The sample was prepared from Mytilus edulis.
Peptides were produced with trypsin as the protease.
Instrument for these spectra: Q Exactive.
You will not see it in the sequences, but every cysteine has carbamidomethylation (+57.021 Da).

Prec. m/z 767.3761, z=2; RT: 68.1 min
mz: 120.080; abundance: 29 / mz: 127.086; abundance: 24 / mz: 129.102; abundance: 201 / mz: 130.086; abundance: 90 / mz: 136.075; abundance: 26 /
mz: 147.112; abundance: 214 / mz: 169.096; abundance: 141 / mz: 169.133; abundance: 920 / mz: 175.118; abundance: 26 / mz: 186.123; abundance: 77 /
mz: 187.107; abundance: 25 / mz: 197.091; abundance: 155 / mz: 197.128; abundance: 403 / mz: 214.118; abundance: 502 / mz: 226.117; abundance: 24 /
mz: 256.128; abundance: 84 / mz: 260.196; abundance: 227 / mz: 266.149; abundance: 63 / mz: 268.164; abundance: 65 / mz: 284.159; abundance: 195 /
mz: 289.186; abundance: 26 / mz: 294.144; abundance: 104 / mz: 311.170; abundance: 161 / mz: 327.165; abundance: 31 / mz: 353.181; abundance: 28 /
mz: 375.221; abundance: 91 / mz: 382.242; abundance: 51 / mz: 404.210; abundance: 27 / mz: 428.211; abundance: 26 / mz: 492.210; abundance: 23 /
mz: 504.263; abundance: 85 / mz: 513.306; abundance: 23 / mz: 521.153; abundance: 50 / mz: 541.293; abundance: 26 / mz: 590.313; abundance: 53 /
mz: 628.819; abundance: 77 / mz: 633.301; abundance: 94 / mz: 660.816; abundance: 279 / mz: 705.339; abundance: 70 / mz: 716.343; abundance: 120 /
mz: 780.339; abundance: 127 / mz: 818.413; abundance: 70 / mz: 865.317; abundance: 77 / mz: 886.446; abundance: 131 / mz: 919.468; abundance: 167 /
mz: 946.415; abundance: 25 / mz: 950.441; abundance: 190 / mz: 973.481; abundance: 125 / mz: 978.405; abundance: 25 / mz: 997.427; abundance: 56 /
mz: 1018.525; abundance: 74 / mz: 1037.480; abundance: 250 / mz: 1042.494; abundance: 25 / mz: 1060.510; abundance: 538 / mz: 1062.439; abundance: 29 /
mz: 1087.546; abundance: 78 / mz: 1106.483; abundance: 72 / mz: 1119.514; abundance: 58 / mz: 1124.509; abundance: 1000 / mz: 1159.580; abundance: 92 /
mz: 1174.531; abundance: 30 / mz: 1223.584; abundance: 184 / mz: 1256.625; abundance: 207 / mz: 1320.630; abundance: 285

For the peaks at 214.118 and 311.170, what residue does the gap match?
The separation is 97.052, consistent with proline (P) at residue mass 97.053.

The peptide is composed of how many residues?
Its length is 14 residues.

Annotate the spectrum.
[(129.102, "y1-18"), (130.086, "y1-17"), (147.112, "y1"), (169.096, "internal-VS-18"), (169.133, "internal-PV-28"), (186.123, "a2"), (187.107, "internal-VS"), (197.091, "b2-17"), (197.128, "internal-PV"), (214.118, "b2"), (260.196, "y2"), (266.149, "internal-PVS-18"), (284.159, "internal-PVS"), (294.144, "b3-17"), (311.170, "b3"), (375.221, "y3"), (428.211, "internal-PVSSG"), (504.263, "y4"), (521.153, "internal-M(+15.99)EED"), (541.293, "internal-PVSSGL"), (628.819, "y12-64^2"), (633.301, "y5"), (660.816, "y12^2"), (716.343, "y6-64"), (780.339, "y6"), (886.446, "y8-64"), (950.441, "y8"), (973.481, "y9-64"), (1037.480, "y9"), (1060.510, "y10-64"), (1124.509, "y10"), (1159.580, "y11-64"), (1223.584, "y11"), (1256.625, "y12-64"), (1320.630, "y12")]

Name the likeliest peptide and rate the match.
VNPVSSGLM(+15.99)EEDLK 0.99

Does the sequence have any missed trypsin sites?
Missed cleavages: none.

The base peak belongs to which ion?
For m/z 1124.509, the assignment is y10: the last 10 residues (SSGLMEEDLK), charge 1+.

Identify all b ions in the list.
b2 and b3.